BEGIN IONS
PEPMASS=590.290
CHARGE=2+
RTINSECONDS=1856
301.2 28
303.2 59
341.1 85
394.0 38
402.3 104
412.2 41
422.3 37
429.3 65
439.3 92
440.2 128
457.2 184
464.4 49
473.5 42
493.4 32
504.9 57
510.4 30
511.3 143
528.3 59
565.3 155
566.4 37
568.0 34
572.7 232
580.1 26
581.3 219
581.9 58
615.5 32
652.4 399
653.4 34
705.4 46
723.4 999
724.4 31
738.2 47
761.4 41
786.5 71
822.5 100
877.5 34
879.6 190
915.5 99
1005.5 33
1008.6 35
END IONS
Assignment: GNEGVASYVQR
Reliability: confident, 99%
Modifications: none
Elemental formula: C49H78N16O18
Monoisotopic mass: 1178.5680 Da
Backbone bonds with an ion: 9 of 10
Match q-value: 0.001
Neutral mass: 1178.565 Da
Residues whose order the peaks leave open: G1-N2
Fragment matches: 723.4: y6 | 652.4: y5 | 581.3: parent-18^2 | 879.6: y8 | 457.2: b5 | 565.3: y4 | 511.3: b6-17 | 440.2: b5-17 | 402.3: y3 | 822.5: y7 | 439.3: b5-18 | 341.1: b4-17 | 429.3: a5 | 528.3: b6 | 303.2: y2 | 504.9: y9^2 | 705.4: y6-18 | 761.4: b8-17 | 566.4: y4 isotope | 1008.6: y9 | 877.5: b9 | 653.4: y5 isotope | 1005.5: b10 | 724.4: y6 isotope | 510.4: b6-18 | 301.2: b3

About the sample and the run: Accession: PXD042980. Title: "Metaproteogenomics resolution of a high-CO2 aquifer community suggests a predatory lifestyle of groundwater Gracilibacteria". Sample conditions: organism: groundwater microbial community; material: filtered groundwater biomass; setting: high-CO2 cold-water geyser groundwater; extract: SDS protein extract, in-gel tryptic digest. The protein sample was treated with trypsin for digestion. Acquisition details: instrument LTQ Orbitrap Elite, fragmentation CID. Fragments were measured at unit resolution, so match them within 0.5 m/z.